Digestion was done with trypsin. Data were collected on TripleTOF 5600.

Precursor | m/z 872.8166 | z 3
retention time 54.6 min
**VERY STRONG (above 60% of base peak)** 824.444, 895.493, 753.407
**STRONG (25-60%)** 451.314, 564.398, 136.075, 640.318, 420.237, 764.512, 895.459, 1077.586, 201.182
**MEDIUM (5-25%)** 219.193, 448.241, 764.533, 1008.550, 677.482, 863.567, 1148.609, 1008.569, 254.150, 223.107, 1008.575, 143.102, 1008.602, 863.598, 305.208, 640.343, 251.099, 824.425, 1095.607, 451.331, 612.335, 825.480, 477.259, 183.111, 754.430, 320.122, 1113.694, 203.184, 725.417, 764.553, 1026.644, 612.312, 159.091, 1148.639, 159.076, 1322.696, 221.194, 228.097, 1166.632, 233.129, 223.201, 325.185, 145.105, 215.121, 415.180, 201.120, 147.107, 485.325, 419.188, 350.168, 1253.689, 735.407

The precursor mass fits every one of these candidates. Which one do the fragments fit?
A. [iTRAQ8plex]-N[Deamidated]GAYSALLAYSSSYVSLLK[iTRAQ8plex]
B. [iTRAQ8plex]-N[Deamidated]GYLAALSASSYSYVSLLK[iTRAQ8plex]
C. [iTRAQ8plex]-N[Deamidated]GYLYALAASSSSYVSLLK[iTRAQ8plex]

It's B: [iTRAQ8plex]-N[Deamidated]GYLAALSASSYSYVSLLK[iTRAQ8plex]. b and y ion matches: 11 for A, 17 for B and 11 for C.

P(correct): 99%
Assigned peaks: [(136.075, "immonium Y"), (159.076, "int SA"), (350.168, "int SYV"), (420.237, "b1"), (451.314, "y1"), (477.259, "b2"), (564.398, "y2"), (612.335, "a3"), (640.318, "b3"), (677.482, "y3"), (735.407, "b4-H2O"), (753.407, "b4"), (764.512, "y4"), (824.444, "b5"), (863.598, "y5"), (895.493, "b6"), (1008.569, "b7"), (1026.644, "y6"), (1077.586, "b8-H2O"), (1095.607, "b8"), (1113.694, "y7"), (1148.639, "b9-H2O"), (1166.632, "b9"), (1253.689, "b10"), (1322.696, "b11-H2O")]